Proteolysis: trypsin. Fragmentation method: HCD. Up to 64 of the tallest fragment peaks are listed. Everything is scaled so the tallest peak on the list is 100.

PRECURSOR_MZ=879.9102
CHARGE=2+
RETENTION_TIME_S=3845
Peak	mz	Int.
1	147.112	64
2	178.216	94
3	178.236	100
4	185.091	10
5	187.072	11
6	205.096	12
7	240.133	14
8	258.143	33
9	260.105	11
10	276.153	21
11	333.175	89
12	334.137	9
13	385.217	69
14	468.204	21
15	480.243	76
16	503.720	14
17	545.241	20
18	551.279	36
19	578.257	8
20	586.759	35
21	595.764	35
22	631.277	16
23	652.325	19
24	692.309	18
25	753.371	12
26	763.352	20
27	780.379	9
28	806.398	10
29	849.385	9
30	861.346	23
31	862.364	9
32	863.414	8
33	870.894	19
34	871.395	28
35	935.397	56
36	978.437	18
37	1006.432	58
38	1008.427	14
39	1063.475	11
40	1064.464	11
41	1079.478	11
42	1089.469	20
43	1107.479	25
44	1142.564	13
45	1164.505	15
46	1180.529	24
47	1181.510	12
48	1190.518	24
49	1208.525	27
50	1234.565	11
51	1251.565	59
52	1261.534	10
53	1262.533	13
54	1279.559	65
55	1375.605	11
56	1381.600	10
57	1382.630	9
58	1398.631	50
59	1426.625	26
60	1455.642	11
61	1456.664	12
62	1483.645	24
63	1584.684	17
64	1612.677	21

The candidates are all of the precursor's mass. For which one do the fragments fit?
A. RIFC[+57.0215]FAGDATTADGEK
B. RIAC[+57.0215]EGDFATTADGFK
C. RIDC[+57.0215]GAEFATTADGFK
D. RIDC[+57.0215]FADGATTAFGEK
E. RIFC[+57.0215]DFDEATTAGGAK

D, i.e. RIDC[+57.0215]FADGATTAFGEK. Totals of matched b and y ions: 6 for A, 2 for B, 4 for C, 21 for D and 3 for E.

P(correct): 99%
Matched peaks: y3 at 333.18 | y4 at 480.24 | b3 at 385.22 | b12 at 1279.56 | y1 at 147.11 | a12 at 1251.57 | b9 at 1006.43 | b8 at 935.40 | a13 at 1398.63 | y5 at 551.28 | b11-H2O^2+ at 595.76 | y2-H2O at 258.14 | precursor-NH3^2+ at 871.40 | b11 at 1208.53 | b13 at 1426.63 | b10 at 1107.48 | b14 at 1483.65 | a11 at 1180.53 | b11-H2O at 1190.52 | b7-NH3 at 861.35 | b8^2+ at 468.20 | b15 at 1612.68 | y2 at 276.15 | b4 at 545.24 | b6 at 763.35 | b10-H2O at 1089.47 | y6 at 652.33 | precursor-H2O^2+ at 870.89 | b5 at 692.31 | y10-H2O at 978.44 | y15-H2O at 1584.68 | b12-H2O^2+ at 631.28 | b9^2+ at 503.72 | b12-NH3 at 1262.53 | internal FG at 205.10 | y7 at 753.37 | internal AD at 187.07 | b12-H2O at 1261.53 | y8-H2O at 806.40 | internal FAD at 334.14 | y9-H2O at 863.41